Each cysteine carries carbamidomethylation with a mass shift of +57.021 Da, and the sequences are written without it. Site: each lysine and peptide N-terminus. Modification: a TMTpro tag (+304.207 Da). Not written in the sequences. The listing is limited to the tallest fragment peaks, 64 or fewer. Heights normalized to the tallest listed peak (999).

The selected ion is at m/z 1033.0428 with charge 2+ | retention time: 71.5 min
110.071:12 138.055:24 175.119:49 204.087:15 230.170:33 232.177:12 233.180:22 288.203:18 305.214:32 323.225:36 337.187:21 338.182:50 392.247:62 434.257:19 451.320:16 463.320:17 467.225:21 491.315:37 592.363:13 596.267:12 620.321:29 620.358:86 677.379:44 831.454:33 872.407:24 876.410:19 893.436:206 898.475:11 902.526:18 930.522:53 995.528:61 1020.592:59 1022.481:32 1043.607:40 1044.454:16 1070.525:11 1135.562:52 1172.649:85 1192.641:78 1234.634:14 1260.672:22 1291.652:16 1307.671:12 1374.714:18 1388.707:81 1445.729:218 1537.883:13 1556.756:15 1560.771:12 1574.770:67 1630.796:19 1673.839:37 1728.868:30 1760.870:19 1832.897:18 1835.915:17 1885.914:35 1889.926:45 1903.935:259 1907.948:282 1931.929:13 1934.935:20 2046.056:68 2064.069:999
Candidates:
  SVEGPGVLEPSLEEYR | 0.99
PTMs: only the fixed ones | Chemical formula: C85[13C]7H146N20[15N]2O31 | Share of listed intensity explained: 37% | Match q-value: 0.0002 | Protein: Family with sequence similarity 171, member A2 (Fam171a2, D3ZT47) | Taxon: Rattus norvegicus | Precursor neutral mass: 2064.071 Da
Peaks accounted for: 175.119 (y1+), 305.214 (cleaved tag), 338.182 (y2+), 392.247 (b1+), 463.320 (a2+), 467.225 (y3+), 491.315 (b2+), 592.363 (a3+), 596.267 (y4+), 620.358 (b3+), 677.379 (b4+), 831.454 (b6+), 876.410 (y7-NH3+), 893.436 (y7+), 902.526 (a7+), 930.522 (b7+), 1022.481 (y8+), 1043.607 (b8+), 1135.562 (y9+), 1172.649 (b9+), 1234.634 (y10+), 1291.652 (y11+), 1388.707 (y12+), 1445.729 (y13+), 1556.756 (y14-H2O+), 1574.770 (y14+), 1673.839 (y15+)

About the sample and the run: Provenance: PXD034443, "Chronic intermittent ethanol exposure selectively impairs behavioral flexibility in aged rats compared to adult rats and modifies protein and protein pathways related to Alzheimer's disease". The material is from Rattus norvegicus. Conditions of this sample: material: hippocampus; time: aged (70 weeks old at start); tmt mix: ethanol gavage and water gavage rats; fraction: 12. The proteins underwent trypsin digestion. The mass spectrometer was Q Exactive HF.